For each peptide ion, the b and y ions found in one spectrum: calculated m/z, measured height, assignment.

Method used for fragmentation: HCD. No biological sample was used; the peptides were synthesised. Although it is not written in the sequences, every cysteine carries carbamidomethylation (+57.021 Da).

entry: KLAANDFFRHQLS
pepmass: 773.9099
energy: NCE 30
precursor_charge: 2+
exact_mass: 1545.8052
peak_mz: [106.050, 110.071, 242.186, 313.223, 347.193, 384.261, 484.251, 582.283, 600.817, 613.330, 617.802, 640.353, 653.320, 664.847, 709.862, 721.389, 787.421, 907.467, 934.489, 1049.516, 1063.568, 1163.559, 1200.627, 1234.596, 1305.633, 1418.718]
height: [5, 6, 19, 17, 7, 15, 22, 5, 41, 23, 6, 21, 58, 91, 28, 100, 28, 5, 54, 33, 15, 51, 22, 44, 72, 23]
assignment: ["y_1", "Imm-H", "b_2", "b_3", "y_3", "b_4", "y_4", "y_9++", "b_10++", "b_6", "y_10++", "y_5", "y_11++", "b_11++", "y_12++", "b_12++", "y_6", "b_8", "y_7", "y_8", "b_9", "y_9", "b_10", "y_10", "y_11", "y_12"]

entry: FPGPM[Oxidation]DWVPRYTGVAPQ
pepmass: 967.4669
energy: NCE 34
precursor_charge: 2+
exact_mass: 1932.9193
peak_mz: [147.076, 244.129, 245.128, 302.150, 315.166, 661.265, 760.853, 810.387, 845.906, 847.344, 891.468, 893.933, 894.432, 946.413, 988.521, 1087.589, 1273.669, 1388.696, 1619.767, 1632.784, 1689.805, 1690.805]
height: [16, 100, 9, 3, 15, 2, 2, 2, 4, 1, 2, 7, 4, 2, 32, 11, 16, 7, 2, 1, 4, 7]
assignment: ["y_1", "y_2", "b_2", "b_3", "y_3", "b_6", "b_13++", "b_14++", "b_15++", "b_7", "y_8", "y_16++", "b_16++", "b_8", "y_9", "y_10", "y_11", "y_12", "b_14", "y_14", "y_15", "b_15"]

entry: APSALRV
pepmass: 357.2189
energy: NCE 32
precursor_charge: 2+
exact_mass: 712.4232
peak_mz: [169.097, 256.129, 274.187, 321.700, 387.271, 458.309, 545.341, 642.393]
height: [7, 2, 2, 37, 7, 21, 100, 13]
assignment: ["b_2", "b_3", "y_2", "y_6++", "y_3", "y_4", "y_5", "y_6"]

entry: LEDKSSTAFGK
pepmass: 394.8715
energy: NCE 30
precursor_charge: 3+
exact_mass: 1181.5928
peak_mz: [147.113, 204.134, 243.134, 351.203, 413.227, 422.240, 470.740, 523.287, 535.262, 610.320, 697.352, 825.446]
height: [35, 97, 15, 69, 23, 40, 25, 23, 14, 40, 100, 8]
assignment: ["y_1", "y_2", "b_2", "y_3", "y_8++", "y_4", "y_9++", "y_5", "y_10++", "y_6", "y_7", "y_8"]

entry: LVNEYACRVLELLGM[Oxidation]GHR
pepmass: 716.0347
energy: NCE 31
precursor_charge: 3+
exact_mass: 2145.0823
peak_mz: [175.119, 213.160, 312.178, 327.203, 343.674, 369.199, 456.245, 503.742, 516.235, 553.277, 573.256, 648.864, 674.340, 686.340, 728.879, 764.398, 799.424, 845.929, 910.451, 928.467, 967.472, 1017.006, 1041.551, 1105.546, 1347.673, 1460.757]
height: [15, 33, 2, 14, 4, 5, 7, 6, 2, 5, 36, 4, 7, 19, 10, 31, 12, 36, 24, 15, 100, 12, 3, 4, 4, 2]
assignment: ["y_1", "b_2", "y_2", "b_3", "y_6++", "y_3", "b_4", "b_8++", "y_4", "b_9++", "y_5", "y_11++", "b_11++", "y_6", "y_12++", "y_13++", "y_7", "y_14++", "y_15++", "y_8", "y_16++", "y_17++", "y_9", "b_9", "b_11", "b_12"]

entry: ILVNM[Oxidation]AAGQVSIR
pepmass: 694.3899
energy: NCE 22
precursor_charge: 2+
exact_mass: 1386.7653
peak_mz: [175.119, 227.175, 288.203, 326.244, 375.235, 440.287, 474.303, 531.772, 581.306, 587.322, 602.362, 637.848, 658.359, 659.383, 729.396, 730.421, 801.458, 914.476, 948.493, 1013.545, 1062.536, 1161.604]
height: [14, 57, 7, 21, 43, 7, 21, 57, 100, 14, 7, 21, 14, 64, 14, 50, 50, 7, 21, 14, 50, 21]
assignment: ["y_1", "b_2", "y_2", "b_3", "y_3", "b_4", "y_4", "y_10++", "y_11++", "b_5", "y_5", "y_12++", "b_6", "y_6", "b_7", "y_7", "y_8", "b_9", "y_9", "b_10", "y_10", "y_11"]

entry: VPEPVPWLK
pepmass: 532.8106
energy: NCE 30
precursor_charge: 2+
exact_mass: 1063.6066
peak_mz: [147.113, 197.128, 260.197, 326.171, 370.229, 423.224, 483.276, 522.292, 543.329, 642.397, 739.450, 805.424, 868.493, 965.545]
height: [6, 19, 3, 14, 10, 4, 100, 2, 35, 2, 85, 3, 15, 11]
assignment: ["y_1", "b_2", "y_2", "b_3", "y_6++", "b_4", "y_8++", "b_5", "y_4", "y_5", "y_6", "b_7", "y_7", "y_8"]

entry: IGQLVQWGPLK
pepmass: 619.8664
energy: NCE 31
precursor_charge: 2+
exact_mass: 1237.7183
peak_mz: [147.113, 171.113, 260.197, 299.171, 357.250, 412.255, 414.271, 511.324, 534.814, 563.324, 600.350, 639.382, 728.409, 825.462, 827.477, 882.483, 940.561, 1068.620, 1125.641]
height: [23, 18, 4, 98, 29, 16, 51, 5, 4, 2, 61, 3, 60, 2, 100, 2, 83, 7, 57]
assignment: ["y_1", "b_2", "y_2", "b_3", "y_3", "b_4", "y_4", "b_5", "y_9++", "y_10++", "y_5", "b_6", "y_6", "b_7", "y_7", "b_8", "y_8", "y_9", "y_10"]